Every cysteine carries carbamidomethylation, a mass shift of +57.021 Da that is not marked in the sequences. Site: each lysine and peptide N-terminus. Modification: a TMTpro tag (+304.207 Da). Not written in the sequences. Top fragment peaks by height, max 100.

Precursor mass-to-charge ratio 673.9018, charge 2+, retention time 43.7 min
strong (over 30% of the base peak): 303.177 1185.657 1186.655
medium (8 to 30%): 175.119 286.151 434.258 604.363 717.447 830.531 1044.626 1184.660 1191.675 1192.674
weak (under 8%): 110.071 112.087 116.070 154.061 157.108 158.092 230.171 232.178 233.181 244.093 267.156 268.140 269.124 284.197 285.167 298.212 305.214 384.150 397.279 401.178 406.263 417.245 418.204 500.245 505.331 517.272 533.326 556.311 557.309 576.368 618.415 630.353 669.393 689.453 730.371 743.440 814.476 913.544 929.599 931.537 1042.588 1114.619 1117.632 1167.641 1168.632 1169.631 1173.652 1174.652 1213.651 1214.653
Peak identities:
m/z 175.119: y1 +R
m/z 303.177: y2 +Q
m/z 418.204: y3 +D
m/z 517.272: y4 +V
m/z 630.353: y5 +I
m/z 743.440: y6 +I
m/z 814.476: y7 +A
m/z 913.544: y8 +V
m/z 434.258: b1 +E
m/z 533.326: b2 +V
m/z 604.363: b3 +A
m/z 717.447: b4 +I
m/z 830.531: b5 +I
m/z 929.599: b6 +V
m/z 1044.626: b7 +D
m/z 157.108: y1-H2O
m/z 158.092: y1-NH3
m/z 285.167: y2-H2O
m/z 286.151: y2-NH3
m/z 401.178: y3-NH3
m/z 500.245: y4-NH3
m/z 406.263: a1
m/z 505.331: a2
m/z 576.368: a3
m/z 689.453: a4
m/z 244.093: int DQ
m/z 284.197: int VAI
m/z 298.212: int AII
m/z 397.279: int VAII
m/z 112.087: imm. R-NH3
m/z 305.214: intact tag
Shortlist:
- EVAIIVDQR: 0.99
PTMs: only the fixed ones
Molecular formula: C53[13C]7H104N14[15N]2O18
Theoretical neutral mass: 1345.7890 Da
Backbone bonds with an ion: 8 of 8
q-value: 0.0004
Protein: D-glutamate cyclase, mitochondrial (DGLUCY, Q7Z3D6)
Precursor neutral mass: 1345.789 Da
Residues the ladder does not order: none

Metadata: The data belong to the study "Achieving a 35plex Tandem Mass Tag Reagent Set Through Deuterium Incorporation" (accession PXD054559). The sample was obtained from Homo sapiens. Sample details: material: cells. Peptides were produced with trypsin as the protease. Which fragmentation method? HCD.